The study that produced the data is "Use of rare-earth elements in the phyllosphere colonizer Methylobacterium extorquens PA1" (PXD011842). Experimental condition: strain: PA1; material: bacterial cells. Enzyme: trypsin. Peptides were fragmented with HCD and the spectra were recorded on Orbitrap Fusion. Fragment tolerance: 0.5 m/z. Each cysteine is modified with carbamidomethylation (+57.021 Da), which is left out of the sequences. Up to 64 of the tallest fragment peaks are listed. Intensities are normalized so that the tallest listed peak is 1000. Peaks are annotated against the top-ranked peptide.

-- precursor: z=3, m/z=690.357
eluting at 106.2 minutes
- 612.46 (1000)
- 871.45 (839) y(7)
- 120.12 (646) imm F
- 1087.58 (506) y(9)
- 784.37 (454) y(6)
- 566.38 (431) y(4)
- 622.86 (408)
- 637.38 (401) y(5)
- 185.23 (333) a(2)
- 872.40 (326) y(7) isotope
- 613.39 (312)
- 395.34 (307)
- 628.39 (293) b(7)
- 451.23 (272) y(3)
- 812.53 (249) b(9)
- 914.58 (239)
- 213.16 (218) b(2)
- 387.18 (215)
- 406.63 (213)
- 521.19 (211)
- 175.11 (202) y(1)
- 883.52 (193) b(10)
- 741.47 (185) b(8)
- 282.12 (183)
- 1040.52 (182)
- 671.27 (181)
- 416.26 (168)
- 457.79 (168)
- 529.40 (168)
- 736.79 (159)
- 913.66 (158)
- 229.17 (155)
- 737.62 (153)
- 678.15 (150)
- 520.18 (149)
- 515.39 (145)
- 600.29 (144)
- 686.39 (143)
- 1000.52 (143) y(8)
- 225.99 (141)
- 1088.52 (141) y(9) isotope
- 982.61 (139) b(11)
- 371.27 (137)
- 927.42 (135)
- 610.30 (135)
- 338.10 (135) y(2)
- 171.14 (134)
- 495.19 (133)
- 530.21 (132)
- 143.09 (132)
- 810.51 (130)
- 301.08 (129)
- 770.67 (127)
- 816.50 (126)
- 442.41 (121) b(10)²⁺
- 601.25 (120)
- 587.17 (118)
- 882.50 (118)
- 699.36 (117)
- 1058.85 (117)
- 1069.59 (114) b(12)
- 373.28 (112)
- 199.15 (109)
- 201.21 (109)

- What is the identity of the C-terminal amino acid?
  Arginine, symbol R.

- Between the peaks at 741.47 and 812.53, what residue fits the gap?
  Delta = 71.06; match: alanine (A) (residue mass 71.04).

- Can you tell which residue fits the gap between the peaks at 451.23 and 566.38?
  It works out to 115.15, which fits aspartate (D) (residue mass 115.03).

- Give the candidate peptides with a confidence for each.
  VLDSAAAIAAVSESFADIYR
Posterior probability: 99%